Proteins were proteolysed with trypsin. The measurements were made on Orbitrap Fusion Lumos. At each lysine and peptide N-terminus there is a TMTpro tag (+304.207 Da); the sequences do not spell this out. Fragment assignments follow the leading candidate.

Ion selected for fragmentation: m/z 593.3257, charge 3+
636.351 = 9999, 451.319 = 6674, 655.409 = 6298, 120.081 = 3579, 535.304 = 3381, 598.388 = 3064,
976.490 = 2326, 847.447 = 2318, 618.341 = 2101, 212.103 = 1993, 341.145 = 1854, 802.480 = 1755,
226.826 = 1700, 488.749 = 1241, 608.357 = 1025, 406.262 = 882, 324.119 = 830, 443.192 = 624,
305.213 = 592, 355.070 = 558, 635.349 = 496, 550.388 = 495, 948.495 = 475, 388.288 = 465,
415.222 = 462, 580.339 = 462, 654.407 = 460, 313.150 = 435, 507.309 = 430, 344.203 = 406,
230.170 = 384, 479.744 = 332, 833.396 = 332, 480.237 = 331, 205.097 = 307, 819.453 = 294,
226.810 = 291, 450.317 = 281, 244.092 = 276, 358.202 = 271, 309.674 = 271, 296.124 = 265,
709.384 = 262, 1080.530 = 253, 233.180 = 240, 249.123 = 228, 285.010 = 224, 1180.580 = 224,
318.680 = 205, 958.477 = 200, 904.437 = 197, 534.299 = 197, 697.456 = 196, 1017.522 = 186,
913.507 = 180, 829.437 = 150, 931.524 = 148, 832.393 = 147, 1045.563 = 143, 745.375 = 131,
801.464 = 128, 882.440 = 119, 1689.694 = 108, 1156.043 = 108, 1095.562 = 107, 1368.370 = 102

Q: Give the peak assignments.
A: y1 (451.319); y2 (598.388); y3 (655.409); y4 (802.480); y5 (931.524); y6 (1045.563); b1 (406.262); b2 (535.304); b3 (636.351); b5 (847.447); b6 (976.490); b8 (1180.580); y5-H2O (913.507); b3-H2O (618.341); b5-H2O (829.437); b6-H2O (958.477); a2 (507.309); a3 (608.357); a5 (819.453); a6 (948.495); internal FG (205.097); internal PN (212.103); internal NE (244.092); internal TPN (313.150); internal PNE (341.145); Imm-F (120.081); tag ion (305.213)

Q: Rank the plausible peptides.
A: TETPNEFGFK
Match probability: 0.99

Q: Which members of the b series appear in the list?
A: b1, b2, b3, b5, b6 and b8.

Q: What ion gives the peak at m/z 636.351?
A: The ion at m/z 636.351 is b3, corresponding to the first 3 residues (TET), charge 1+.

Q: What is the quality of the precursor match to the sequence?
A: The computed m/z is 593.3254; the error is therefore +0.5 ppm.

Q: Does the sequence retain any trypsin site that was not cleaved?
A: None were missed.